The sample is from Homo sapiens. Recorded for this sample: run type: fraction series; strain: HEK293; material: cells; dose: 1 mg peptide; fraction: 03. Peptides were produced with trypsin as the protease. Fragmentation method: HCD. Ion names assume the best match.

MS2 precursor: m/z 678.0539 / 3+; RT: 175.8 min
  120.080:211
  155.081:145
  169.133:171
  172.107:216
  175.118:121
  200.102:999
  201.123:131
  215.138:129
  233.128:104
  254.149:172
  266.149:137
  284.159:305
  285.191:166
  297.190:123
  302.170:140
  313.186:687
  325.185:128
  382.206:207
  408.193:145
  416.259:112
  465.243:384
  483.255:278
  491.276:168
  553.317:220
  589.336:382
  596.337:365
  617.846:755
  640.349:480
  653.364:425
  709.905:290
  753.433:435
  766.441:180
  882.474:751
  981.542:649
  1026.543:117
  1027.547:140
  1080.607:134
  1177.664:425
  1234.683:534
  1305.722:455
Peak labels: b2 (200.102), y11²⁺ (617.846), y7 (882.474), b3 (313.186), y8 (981.542), y11 (1234.683), y5 (640.349), y12 (1305.722), y6 (753.433), y12²⁺ (653.364), y10 (1177.664), y10²⁺ (589.336), b6-H2O (596.337), LST-H2O internal (284.159), y13²⁺ (709.905), b5-H2O (483.255), y4 (553.317), a2 (172.107), b4-H2O (382.206), y14²⁺ (766.441), GPV internal (254.149), y8²⁺ (491.276), a3 (285.191), GP internal (155.081), LST internal (302.170), y9 (1080.607), LS internal (201.123), TL internal (215.138), AGPV internal (325.185), y1 (175.118), y3 (416.259)
Top hit: [Carbamyl]-GVLSTLIAGPVVEISHQLR, probability 0.99
Modified residues: carbamylation on the N-terminus | Molecular formula: C90H154N26O27 | Calculated monoisotopic mass: 2031.1477 Da | Intensity explained: 87% | Source protein: Condensin-2 complex subunit G2 (NCAPG2, Q86XI2) | Position in protein: 1006-1024 | Species: Homo sapiens | Measured neutral mass: 2031.140 Da